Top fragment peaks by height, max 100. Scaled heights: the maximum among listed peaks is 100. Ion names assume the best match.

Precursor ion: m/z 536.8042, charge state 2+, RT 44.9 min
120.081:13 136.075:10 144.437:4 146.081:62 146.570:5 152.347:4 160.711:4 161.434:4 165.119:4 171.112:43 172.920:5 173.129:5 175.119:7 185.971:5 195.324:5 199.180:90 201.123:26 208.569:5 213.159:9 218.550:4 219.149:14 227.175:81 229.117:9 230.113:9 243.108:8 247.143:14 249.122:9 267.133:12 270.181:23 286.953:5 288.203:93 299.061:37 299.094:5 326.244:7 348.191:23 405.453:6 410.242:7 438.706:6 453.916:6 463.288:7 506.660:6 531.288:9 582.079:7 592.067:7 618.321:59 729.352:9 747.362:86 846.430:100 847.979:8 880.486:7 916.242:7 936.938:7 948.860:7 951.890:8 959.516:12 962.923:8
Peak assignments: y1 at 175.119, y2 at 288.203, y5 at 531.288, y6 at 618.321, y7 at 747.362, y8 at 846.430, y9 at 959.516, b2 at 227.175, b3 at 326.244, y7-H2O at 729.352, a2 at 199.180, int VE-CO at 201.123, int LV at 213.159, int VE at 229.117
Plausible peptides: {"LLVESGADLR": "near certain"}
Formula: C46H81N13O16
Error: +1.3 ppm
Bonds covered: 7 of 9
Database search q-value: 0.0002
From protein: Chlorophyllide a reductase subunit Y (THSYN_31100, A0A2K8UIH5)
Location: 351-360
Protein's organism: Candidatus Thiodictyon

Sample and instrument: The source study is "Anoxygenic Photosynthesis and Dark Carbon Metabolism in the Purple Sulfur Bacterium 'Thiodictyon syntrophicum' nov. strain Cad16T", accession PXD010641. The sample was sourced from Candidatus Thiodictyon syntrophicum str. Cad16. Cell pellets lysed in sodium deoxycholate, sonicated, digested with iST kit; nanoLC C18 column, Q Exactive DDA, label-free quantification with MaxQuant. The sample: strain: Cad16T; genome: GCA_002813775.1; material: cells from in situ dialysis bag culture; medium: autotrophic Pfennig's medium II; setting: Lake Cadagno chemocline, in situ. Protein cleavage by trypsin. Mass spectrometer: Q Exactive. Fragmentation method: HCD.